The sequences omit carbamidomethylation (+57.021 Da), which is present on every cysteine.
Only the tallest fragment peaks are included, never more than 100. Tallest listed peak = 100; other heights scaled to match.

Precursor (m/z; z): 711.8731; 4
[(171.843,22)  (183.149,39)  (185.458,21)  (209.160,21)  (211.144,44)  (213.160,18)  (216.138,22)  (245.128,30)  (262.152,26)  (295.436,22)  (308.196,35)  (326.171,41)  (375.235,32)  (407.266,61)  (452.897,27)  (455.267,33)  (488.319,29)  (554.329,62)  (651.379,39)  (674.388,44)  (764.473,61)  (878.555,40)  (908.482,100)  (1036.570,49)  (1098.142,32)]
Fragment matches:
- 262.152: y2
- 375.235: y3
- 488.319: y4
- 674.388: y6
- 908.482: y8
- 1036.570: y9
- 245.128: b2
- 455.267: b4
- 554.329: b5
- 651.379: b6
- 764.473: b7
- 183.149: PI-CO internal
- 211.144: PI internal
- 213.160: IV internal
- 308.196: PPI internal
- 407.266: PPIV internal
Call: FPPIVPILVGDGSEEEEKSFGELLSR (prob. 90%)
Molecular formula: C129H202N30O42 | Monoisotopic mass: 2843.4593 Da | Error: +1.4 ppm | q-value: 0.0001 | Protein match: Protein MEMO1 (MMYC01_208413, A0A175VS07) | Location: 381-406 | Species: Madurella mycetomatis | Neutral mass: 2843.463 Da | Stretches of unproven order: F1-P2, P3-I4, L8-E17, S19-F20, G21-E22, S25-R26

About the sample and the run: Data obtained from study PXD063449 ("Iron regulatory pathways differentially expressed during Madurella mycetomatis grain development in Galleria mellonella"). The sample was taken from Madurella mycetomatis. Sample conditions: strain: MM55; material: mycelia; treatment: iron limitation; time: 7 days; medium: iron-deplete yeast nitrogen base with glucose and glutamine, pH 6.5; extract: SDS lysate, FASP tryptic digest. Digestion was done with trypsin. Spectra from Q Exactive, fragmentation method HCD.